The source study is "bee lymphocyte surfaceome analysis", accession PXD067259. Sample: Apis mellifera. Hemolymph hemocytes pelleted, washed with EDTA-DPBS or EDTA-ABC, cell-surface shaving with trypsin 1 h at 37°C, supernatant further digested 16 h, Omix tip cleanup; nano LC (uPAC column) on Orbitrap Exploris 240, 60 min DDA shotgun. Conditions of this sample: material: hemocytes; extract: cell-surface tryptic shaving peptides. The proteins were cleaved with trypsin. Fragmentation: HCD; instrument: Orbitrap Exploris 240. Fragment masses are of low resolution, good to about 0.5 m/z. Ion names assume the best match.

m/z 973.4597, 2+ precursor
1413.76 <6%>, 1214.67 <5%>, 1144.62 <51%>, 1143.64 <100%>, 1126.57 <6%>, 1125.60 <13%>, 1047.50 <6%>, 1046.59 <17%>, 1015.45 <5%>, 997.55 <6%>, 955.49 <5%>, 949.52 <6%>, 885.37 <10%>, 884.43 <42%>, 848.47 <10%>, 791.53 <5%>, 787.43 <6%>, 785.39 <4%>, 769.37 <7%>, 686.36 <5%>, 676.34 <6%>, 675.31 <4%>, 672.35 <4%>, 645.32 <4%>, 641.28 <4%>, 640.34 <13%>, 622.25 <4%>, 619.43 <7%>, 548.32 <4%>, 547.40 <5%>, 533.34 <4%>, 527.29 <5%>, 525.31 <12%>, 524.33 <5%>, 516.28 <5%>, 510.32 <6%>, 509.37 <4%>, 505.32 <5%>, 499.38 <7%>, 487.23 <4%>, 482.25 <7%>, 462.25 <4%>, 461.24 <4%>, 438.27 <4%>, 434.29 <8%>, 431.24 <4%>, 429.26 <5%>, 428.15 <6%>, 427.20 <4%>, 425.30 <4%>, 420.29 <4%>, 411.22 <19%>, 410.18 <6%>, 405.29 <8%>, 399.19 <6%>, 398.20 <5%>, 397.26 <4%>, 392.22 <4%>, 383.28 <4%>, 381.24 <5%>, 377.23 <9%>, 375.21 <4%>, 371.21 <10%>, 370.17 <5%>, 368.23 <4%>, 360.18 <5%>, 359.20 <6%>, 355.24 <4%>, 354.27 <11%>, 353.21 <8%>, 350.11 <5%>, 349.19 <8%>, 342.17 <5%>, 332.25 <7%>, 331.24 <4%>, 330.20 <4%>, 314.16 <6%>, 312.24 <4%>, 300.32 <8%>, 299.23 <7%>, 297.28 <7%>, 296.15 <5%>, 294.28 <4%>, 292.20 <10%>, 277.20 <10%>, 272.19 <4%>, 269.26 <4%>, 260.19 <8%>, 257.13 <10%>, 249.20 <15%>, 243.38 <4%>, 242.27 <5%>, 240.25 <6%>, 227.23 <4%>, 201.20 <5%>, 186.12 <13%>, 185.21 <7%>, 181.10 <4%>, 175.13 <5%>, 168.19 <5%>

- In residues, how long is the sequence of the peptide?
  Number of residues: 20.

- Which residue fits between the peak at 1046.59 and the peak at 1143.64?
  Measured gap 97.05 versus residue mass 97.05: a match to proline (P).

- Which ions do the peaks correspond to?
  y2-H2O+ 242.27, a2+ 249.20, y2+ 260.19, b2+ 277.20, y3+ 375.21, a3+ 377.23, b3+ 405.29, a4+ 434.29, a5+ 505.32, b5-NH3+ 516.28, b5+ 533.34, a8+ 676.34, b8-H2O+ 686.36, b9-H2O+ 785.39, y7+ 791.53, y8+ 848.47, y9+ 949.52, b11+ 997.55, y10+ 1046.59, y10+ isotope 1047.50, y11-H2O+ 1125.60, y11+ 1143.64, y11+ isotope 1144.62, y15+ 1413.76

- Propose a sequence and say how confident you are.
  LYQGAGGGVPPTGGDDEDLK
Est. probability: 0.99

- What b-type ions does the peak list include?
  b2, b3, b5 and b11.

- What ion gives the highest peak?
  Ion: y11+. m/z: 1143.64. Corresponds to the last 11 residues (PPTGGDDEDLK), charge 1+.

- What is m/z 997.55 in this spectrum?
  The ion b11+ accounts for m/z 997.55: the first 11 residues (LYQGAGGGVPP), charge 1+.

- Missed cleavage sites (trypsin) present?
  Missed sites: 0.